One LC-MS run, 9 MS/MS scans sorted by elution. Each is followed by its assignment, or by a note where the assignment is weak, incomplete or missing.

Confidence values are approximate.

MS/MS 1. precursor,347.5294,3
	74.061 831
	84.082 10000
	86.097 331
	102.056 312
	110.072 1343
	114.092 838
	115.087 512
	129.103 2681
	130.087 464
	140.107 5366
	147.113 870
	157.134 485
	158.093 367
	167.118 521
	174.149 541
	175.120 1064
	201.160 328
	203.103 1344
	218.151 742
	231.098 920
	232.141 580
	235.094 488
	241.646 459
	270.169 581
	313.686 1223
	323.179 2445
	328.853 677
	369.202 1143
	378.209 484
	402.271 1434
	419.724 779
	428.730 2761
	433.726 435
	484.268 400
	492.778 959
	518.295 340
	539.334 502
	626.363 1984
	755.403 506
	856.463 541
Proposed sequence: K[Propionyl]TESHK[Propionyl]AK
ID confidence: medium, 75%
Also possible: [Propionyl]-KTESHK[Propionyl]AK (very low, 15%)
Positional isomers that this scan does not fully resolve.
Measured neutral mass: 1039.566 Da
What each peak is under the best match:
	74.061 831 [y1++]
	84.082 10000 [imm K-NH3]
	86.097 331 [unassigned]
	102.056 312 [imm E]
	110.072 1343 [imm H]
	114.092 838 [unassigned]
	115.087 512 [unassigned]
	129.103 2681 [y1-H2O]
	130.087 464 [y1-NH3]
	140.107 5366 [unassigned]
	147.113 870 [y1]
	157.134 485 [a1]
	158.093 367 [unassigned]
	167.118 521 [unassigned]
	174.149 541 [unassigned]
	175.120 1064 [unassigned]
	201.160 328 [unassigned]
	203.103 1344 [unassigned]
	218.151 742 [y2]
	231.098 920 [unassigned]
	232.141 580 [unassigned]
	235.094 488 [unassigned]
	241.646 459 [unassigned]
	270.169 581 [y4++]
	313.686 1223 [y5++]
	323.179 2445 [unassigned]
	328.853 677 [unassigned]
	369.202 1143 [y6-H2O++]
	378.209 484 [y6++]
	402.271 1434 [y3]
	419.724 779 [y7-H2O++]
	428.730 2761 [y7++]
	433.726 435 [unassigned]
	484.268 400 [unassigned]
	492.778 959 [unassigned]
	518.295 340 [unassigned]
	539.334 502 [y4]
	626.363 1984 [y5]
	755.403 506 [y6]
	856.463 541 [y7]

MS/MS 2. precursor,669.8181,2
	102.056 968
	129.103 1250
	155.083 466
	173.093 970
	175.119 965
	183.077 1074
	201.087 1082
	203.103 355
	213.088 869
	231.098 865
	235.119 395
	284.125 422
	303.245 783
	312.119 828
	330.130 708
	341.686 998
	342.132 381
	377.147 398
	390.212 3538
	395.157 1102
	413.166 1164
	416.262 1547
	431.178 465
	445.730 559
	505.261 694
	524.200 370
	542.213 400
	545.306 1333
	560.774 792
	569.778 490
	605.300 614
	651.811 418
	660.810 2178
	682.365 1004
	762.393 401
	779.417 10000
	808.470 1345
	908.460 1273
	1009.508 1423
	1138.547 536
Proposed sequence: EAETEPHEGK[Propionyl]R
ID confidence: fairly high, 90%
Mods: propionylation on K10
Formula: C55H87N17O22
Theoretical neutral mass: 1337.6212 Da
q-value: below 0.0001
Measured neutral mass: 1337.622 Da
What each peak is:
	102.056 968 [a1]
	129.103 1250 [unassigned]
	155.083 466 [unassigned]
	173.093 970 [a2]
	175.119 965 [y1]
	183.077 1074 [b2-H2O]
	201.087 1082 [b2]
	203.103 355 [internal-ET-CO]
	213.088 869 [internal-ET-H2O]
	231.098 865 [internal-ET]
	235.119 395 [internal-PH]
	284.125 422 [unassigned]
	303.245 783 [unassigned]
	312.119 828 [b3-H2O]
	330.130 708 [b3]
	341.686 998 [y5++]
	342.132 381 [unassigned]
	377.147 398 [unassigned]
	390.212 3538 [y6++]
	395.157 1102 [unassigned]
	413.166 1164 [b4-H2O]
	416.262 1547 [y3]
	431.178 465 [b4]
	445.730 559 [y7-H2O++]
	505.261 694 [y8++]
	524.200 370 [unassigned]
	542.213 400 [b5-H2O]
	545.306 1333 [y4]
	560.774 792 [y9-H2O++]
	569.778 490 [y9++]
	605.300 614 [y10++]
	651.811 418 [unassigned]
	660.810 2178 [p-H2O++]
	682.365 1004 [y5]
	762.393 401 [y6-NH3]
	779.417 10000 [y6]
	808.470 1345 [unassigned]
	908.460 1273 [y7]
	1009.508 1423 [y8]
	1138.547 536 [y9]

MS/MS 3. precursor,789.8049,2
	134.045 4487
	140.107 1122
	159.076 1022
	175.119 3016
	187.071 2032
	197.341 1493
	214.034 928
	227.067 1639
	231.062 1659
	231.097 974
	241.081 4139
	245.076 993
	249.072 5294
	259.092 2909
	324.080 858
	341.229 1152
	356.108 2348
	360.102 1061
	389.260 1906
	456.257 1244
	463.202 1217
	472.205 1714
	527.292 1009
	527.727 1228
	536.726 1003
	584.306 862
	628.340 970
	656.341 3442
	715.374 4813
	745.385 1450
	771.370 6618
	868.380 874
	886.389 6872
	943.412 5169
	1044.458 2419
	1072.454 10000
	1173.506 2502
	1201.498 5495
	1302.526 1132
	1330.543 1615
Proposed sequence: K[Propionyl]RDAEDDGEEEDD
ID confidence: medium, 70%
Also possible: [Propionyl]-KRDAEDDGEEEDD (very low, 15%)
Positional isomers that this scan does not fully resolve.
Measured neutral mass: 1577.595 Da
What each peak is under the best match:
	134.045 4487 [y1]
	140.107 1122 [unassigned]
	159.076 1022 [internal-DA-CO]
	175.119 3016 [unassigned]
	187.071 2032 [internal-DA]
	197.341 1493 [unassigned]
	214.034 928 [unassigned]
	227.067 1639 [internal-ED-H2O]
	231.062 1659 [y2-H2O]
	231.097 974 [internal-EE-CO]
	241.081 4139 [internal-EE-H2O]
	245.076 993 [internal-ED]
	249.072 5294 [y2]
	259.092 2909 [internal-EE]
	324.080 858 [unassigned]
	341.229 1152 [b2]
	356.108 2348 [unassigned]
	360.102 1061 [y3-H2O]
	389.260 1906 [unassigned]
	456.257 1244 [b3]
	463.202 1217 [b8-H2O++]
	472.205 1714 [b8++]
	527.292 1009 [b4]
	527.727 1228 [b9-H2O++]
	536.726 1003 [b9++]
	584.306 862 [unassigned]
	628.340 970 [a5]
	656.341 3442 [b5]
	715.374 4813 [unassigned]
	745.385 1450 [unassigned]
	771.370 6618 [b6]
	868.380 874 [b7-H2O]
	886.389 6872 [b7]
	943.412 5169 [b8]
	1044.458 2419 [a9]
	1072.454 10000 [b9]
	1173.506 2502 [a10]
	1201.498 5495 [b10]
	1302.526 1132 [unassigned]
	1330.543 1615 [b11]

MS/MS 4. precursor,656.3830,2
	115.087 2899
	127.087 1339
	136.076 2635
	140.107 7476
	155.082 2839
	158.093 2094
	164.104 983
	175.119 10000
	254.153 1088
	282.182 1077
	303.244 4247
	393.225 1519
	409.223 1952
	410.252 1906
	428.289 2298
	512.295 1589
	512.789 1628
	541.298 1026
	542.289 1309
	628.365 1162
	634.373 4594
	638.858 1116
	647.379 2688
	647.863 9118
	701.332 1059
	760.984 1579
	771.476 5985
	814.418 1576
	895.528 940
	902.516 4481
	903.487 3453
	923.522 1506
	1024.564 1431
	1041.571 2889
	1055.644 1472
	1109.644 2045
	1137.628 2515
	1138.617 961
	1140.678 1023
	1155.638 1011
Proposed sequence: GPVRMPTK[Propionyl]TLR
ID confidence: fairly high, 90%
Mods: propionylation on K8
Formula: C57H102N18O15S
Theoretical neutral mass: 1310.7493 Da
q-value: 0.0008
Measured neutral mass: 1310.751 Da
What each peak is:
	115.087 2899 [unassigned]
	127.087 1339 [a2]
	136.076 2635 [unassigned]
	140.107 7476 [unassigned]
	155.082 2839 [b2]
	158.093 2094 [y1-NH3]
	164.104 983 [unassigned]
	175.119 10000 [y1]
	254.153 1088 [b3]
	282.182 1077 [unassigned]
	303.244 4247 [unassigned]
	393.225 1519 [b4-NH3]
	409.223 1952 [unassigned]
	410.252 1906 [b4]
	428.289 2298 [unassigned]
	512.295 1589 [unassigned]
	512.789 1628 [b9++]
	541.298 1026 [b5]
	542.289 1309 [unassigned]
	628.365 1162 [unassigned]
	634.373 4594 [unassigned]
	638.858 1116 [unassigned]
	647.379 2688 [p-H2O++]
	647.863 9118 [p-NH3++]
	701.332 1059 [unassigned]
	760.984 1579 [unassigned]
	771.476 5985 [y6]
	814.418 1576 [unassigned]
	895.528 940 [a8]
	902.516 4481 [y7]
	903.487 3453 [unassigned]
	923.522 1506 [b8]
	1024.564 1431 [b9]
	1041.571 2889 [unassigned]
	1055.644 1472 [unassigned]
	1109.644 2045 [unassigned]
	1137.628 2515 [unassigned]
	1138.617 961 [unassigned]
	1140.678 1023 [unassigned]
	1155.638 1011 [unassigned]

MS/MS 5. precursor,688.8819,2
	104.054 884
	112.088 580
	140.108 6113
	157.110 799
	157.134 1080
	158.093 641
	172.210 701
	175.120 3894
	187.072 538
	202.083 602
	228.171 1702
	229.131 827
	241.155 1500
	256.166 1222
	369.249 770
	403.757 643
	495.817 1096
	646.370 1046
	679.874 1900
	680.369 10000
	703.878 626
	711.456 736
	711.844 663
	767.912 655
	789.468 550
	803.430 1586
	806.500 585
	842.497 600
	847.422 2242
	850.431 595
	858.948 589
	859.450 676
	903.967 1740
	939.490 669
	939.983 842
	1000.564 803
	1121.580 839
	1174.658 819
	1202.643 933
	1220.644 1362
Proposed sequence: RVSK[Propionyl]ALMASMAR
ID confidence: fairly high, 90%
Mods: propionylation on K4
Formula: C57H105N19O16S2
Theoretical neutral mass: 1375.7428 Da
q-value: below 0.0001
Measured neutral mass: 1375.749 Da
What each peak is:
	104.054 884 [imm M]
	112.088 580 [imm R-NH3]
	140.108 6113 [unassigned]
	157.110 799 [y1-H2O]
	157.134 1080 [unassigned]
	158.093 641 [y1-NH3]
	172.210 701 [unassigned]
	175.120 3894 [y1]
	187.072 538 [unassigned]
	202.083 602 [unassigned]
	228.171 1702 [internal-K[Propionyl]A-CO]
	229.131 827 [y2-NH3]
	241.155 1500 [unassigned]
	256.166 1222 [internal-K[Propionyl]A]
	369.249 770 [internal-K[Propionyl]AL]
	403.757 643 [unassigned]
	495.817 1096 [unassigned]
	646.370 1046 [unassigned]
	679.874 1900 [p-H2O++]
	680.369 10000 [p-NH3++]
	703.878 626 [unassigned]
	711.456 736 [b6]
	711.844 663 [unassigned]
	767.912 655 [unassigned]
	789.468 550 [unassigned]
	803.430 1586 [unassigned]
	806.500 585 [unassigned]
	842.497 600 [b7]
	847.422 2242 [unassigned]
	850.431 595 [y8]
	858.948 589 [unassigned]
	859.450 676 [unassigned]
	903.967 1740 [unassigned]
	939.490 669 [unassigned]
	939.983 842 [unassigned]
	1000.564 803 [b9]
	1121.580 839 [y10]
	1174.658 819 [unassigned]
	1202.643 933 [b11]
	1220.644 1362 [y11]

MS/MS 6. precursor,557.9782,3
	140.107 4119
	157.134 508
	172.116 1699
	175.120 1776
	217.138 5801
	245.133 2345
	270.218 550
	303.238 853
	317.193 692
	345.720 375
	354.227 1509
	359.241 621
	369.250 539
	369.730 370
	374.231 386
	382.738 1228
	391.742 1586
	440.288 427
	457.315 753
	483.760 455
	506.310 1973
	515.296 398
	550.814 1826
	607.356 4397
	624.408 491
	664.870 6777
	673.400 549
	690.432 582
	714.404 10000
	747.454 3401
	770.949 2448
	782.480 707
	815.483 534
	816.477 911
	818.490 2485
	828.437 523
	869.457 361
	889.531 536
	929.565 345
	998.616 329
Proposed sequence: MLVDLAK[Propionyl]SRGVEAAR
ID confidence: fairly high, 90%
Mods: propionylation on K7
Formula: C71H126N22O22S
Theoretical neutral mass: 1670.9138 Da
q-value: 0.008
Measured neutral mass: 1670.913 Da
What each peak is:
	140.107 4119 [unassigned]
	157.134 508 [unassigned]
	172.116 1699 [unassigned]
	175.120 1776 [y1]
	217.138 5801 [a2]
	245.133 2345 [b2]
	270.218 550 [unassigned]
	303.238 853 [unassigned]
	317.193 692 [y3]
	345.720 375 [unassigned]
	354.227 1509 [unassigned]
	359.241 621 [unassigned]
	369.250 539 [internal-LAK[Propionyl]]
	369.730 370 [unassigned]
	374.231 386 [unassigned]
	382.738 1228 [unassigned]
	391.742 1586 [unassigned]
	440.288 427 [unassigned]
	457.315 753 [unassigned]
	483.760 455 [unassigned]
	506.310 1973 [unassigned]
	515.296 398 [y9++]
	550.814 1826 [y10++]
	607.356 4397 [y11++]
	624.408 491 [unassigned]
	664.870 6777 [y12++]
	673.400 549 [unassigned]
	690.432 582 [unassigned]
	714.404 10000 [y13++]
	747.454 3401 [unassigned]
	770.949 2448 [y14++]
	782.480 707 [unassigned]
	815.483 534 [unassigned]
	816.477 911 [unassigned]
	818.490 2485 [unassigned]
	828.437 523 [y8-NH3]
	869.457 361 [unassigned]
	889.531 536 [unassigned]
	929.565 345 [unassigned]
	998.616 329 [unassigned]

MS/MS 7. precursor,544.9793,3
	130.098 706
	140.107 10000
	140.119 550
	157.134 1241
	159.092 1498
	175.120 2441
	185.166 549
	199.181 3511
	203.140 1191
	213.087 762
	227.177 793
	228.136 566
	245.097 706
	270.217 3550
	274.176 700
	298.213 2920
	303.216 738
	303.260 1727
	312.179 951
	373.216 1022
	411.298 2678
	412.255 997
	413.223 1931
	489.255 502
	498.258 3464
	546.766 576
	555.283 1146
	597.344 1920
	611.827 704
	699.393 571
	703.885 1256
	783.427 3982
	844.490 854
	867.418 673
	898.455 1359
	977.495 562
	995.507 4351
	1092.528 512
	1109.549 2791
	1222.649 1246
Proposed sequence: LLK[Propionyl]INPDWK[Propionyl]THR
ID confidence: fairly high, 90%
Mods: propionylation on K3 and propionylation on K9
Formula: C76H121N21O19
Theoretical neutral mass: 1631.9148 Da
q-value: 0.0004
Measured neutral mass: 1631.916 Da
What each peak is:
	130.098 706 [unassigned]
	140.107 10000 [unassigned]
	140.119 550 [unassigned]
	157.134 1241 [unassigned]
	159.092 1498 [imm W]
	175.120 2441 [y1]
	185.166 549 [unassigned]
	199.181 3511 [a2]
	203.140 1191 [unassigned]
	213.087 762 [internal-PD]
	227.177 793 [b2]
	228.136 566 [internal-IN]
	245.097 706 [unassigned]
	270.217 3550 [internal-LK[Propionyl]-CO]
	274.176 700 [unassigned]
	298.213 2920 [internal-LK[Propionyl]]
	303.216 738 [unassigned]
	303.260 1727 [unassigned]
	312.179 951 [y2]
	373.216 1022 [unassigned]
	411.298 2678 [b3]
	412.255 997 [internal-K[Propionyl]IN]
	413.223 1931 [y3]
	489.255 502 [y7-H2O++]
	498.258 3464 [y7++]
	546.766 576 [y8-NH3++]
	555.283 1146 [y8++]
	597.344 1920 [y4]
	611.827 704 [y9++]
	699.393 571 [unassigned]
	703.885 1256 [y10++]
	783.427 3982 [y5]
	844.490 854 [unassigned]
	867.418 673 [unassigned]
	898.455 1359 [y6]
	977.495 562 [y7-H2O]
	995.507 4351 [y7]
	1092.528 512 [y8-NH3]
	1109.549 2791 [y8]
	1222.649 1246 [y9]

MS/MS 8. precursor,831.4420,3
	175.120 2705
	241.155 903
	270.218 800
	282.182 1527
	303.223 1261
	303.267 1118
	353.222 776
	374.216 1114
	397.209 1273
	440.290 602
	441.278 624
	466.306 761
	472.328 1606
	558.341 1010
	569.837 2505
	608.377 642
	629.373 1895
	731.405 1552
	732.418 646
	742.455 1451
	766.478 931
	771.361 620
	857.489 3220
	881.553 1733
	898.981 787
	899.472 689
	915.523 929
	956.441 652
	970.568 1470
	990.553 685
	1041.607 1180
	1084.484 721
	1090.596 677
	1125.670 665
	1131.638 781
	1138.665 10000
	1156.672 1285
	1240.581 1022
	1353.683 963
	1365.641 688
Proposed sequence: GVPESLASGEGAGAGLPALDLAK[Propionyl]AQR picked at isotope +1
ID confidence: low, 40%
Measured neutral mass: 2491.304 Da (M+1 peak)
What each peak is:
	175.120 2705 [y1]
	241.155 903 [unassigned]
	270.218 800 [unassigned]
	282.182 1527 [internal-LPA]
	303.223 1261 [unassigned]
	303.267 1118 [unassigned]
	353.222 776 [unassigned]
	374.216 1114 [y3]
	397.209 1273 [internal-PALD]
	440.290 602 [internal-LAK[Propionyl]A]
	441.278 624 [unassigned]
	466.306 761 [unassigned]
	472.328 1606 [unassigned]
	558.341 1010 [y4]
	569.837 2505 [y10++]
	608.377 642 [unassigned]
	629.373 1895 [y5]
	731.405 1552 [unassigned]
	732.418 646 [unassigned]
	742.455 1451 [y6]
	766.478 931 [unassigned]
	771.361 620 [unassigned]
	857.489 3220 [y7]
	881.553 1733 [unassigned]
	898.981 787 [unassigned]
	899.472 689 [unassigned]
	915.523 929 [unassigned]
	956.441 652 [unassigned]
	970.568 1470 [y8]
	990.553 685 [unassigned]
	1041.607 1180 [y9]
	1084.484 721 [unassigned]
	1090.596 677 [unassigned]
	1125.670 665 [unassigned]
	1131.638 781 [unassigned]
	1138.665 10000 [y10]
	1156.672 1285 [unassigned]
	1240.581 1022 [b15]
	1353.683 963 [b16]
	1365.641 688 [unassigned]

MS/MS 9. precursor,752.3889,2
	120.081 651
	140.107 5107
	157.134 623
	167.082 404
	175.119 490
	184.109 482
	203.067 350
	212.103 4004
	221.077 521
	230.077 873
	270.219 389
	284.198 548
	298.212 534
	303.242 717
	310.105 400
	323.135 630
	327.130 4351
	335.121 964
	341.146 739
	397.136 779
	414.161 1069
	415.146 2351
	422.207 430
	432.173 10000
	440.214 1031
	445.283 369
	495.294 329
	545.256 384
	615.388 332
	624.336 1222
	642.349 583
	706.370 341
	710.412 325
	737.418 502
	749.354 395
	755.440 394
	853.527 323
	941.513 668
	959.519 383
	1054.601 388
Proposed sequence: EAGTVK[Propionyl]LFGLPNDS
ID confidence: low, 40%
Measured neutral mass: 1502.763 Da
What each peak is:
	120.081 651 [imm F]
	140.107 5107 [unassigned]
	157.134 623 [unassigned]
	167.082 404 [unassigned]
	175.119 490 [unassigned]
	184.109 482 [internal-PN-CO]
	203.067 350 [y2-H2O]
	212.103 4004 [internal-PN]
	221.077 521 [y2]
	230.077 873 [internal-ND]
	270.219 389 [internal-K[Propionyl]L-CO]
	284.198 548 [internal-VK[Propionyl]]
	298.212 534 [internal-K[Propionyl]L]
	303.242 717 [unassigned]
	310.105 400 [unassigned]
	323.135 630 [unassigned]
	327.130 4351 [internal-PND]
	335.121 964 [y3]
	341.146 739 [b4-H2O]
	397.136 779 [unassigned]
	414.161 1069 [y4-H2O]
	415.146 2351 [y4-NH3]
	422.207 430 [unassigned]
	432.173 10000 [y4]
	440.214 1031 [b5-H2O]
	445.283 369 [internal-K[Propionyl]LF]
	495.294 329 [unassigned]
	545.256 384 [y5]
	615.388 332 [unassigned]
	624.336 1222 [b6-H2O]
	642.349 583 [b6]
	706.370 341 [unassigned]
	710.412 325 [unassigned]
	737.418 502 [b7-H2O]
	749.354 395 [y7]
	755.440 394 [b7]
	853.527 323 [unassigned]
	941.513 668 [b9-H2O]
	959.519 383 [b9]
	1054.601 388 [b10-H2O]

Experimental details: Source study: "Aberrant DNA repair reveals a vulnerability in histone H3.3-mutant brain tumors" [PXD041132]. This one is from Homo sapiens. The sample: strain: U2OS; material: cells (histone gel bands from total extract). Digestion: trypsin. The measurements used Q Exactive HF as the mass spectrometer and HCD for fragmentation.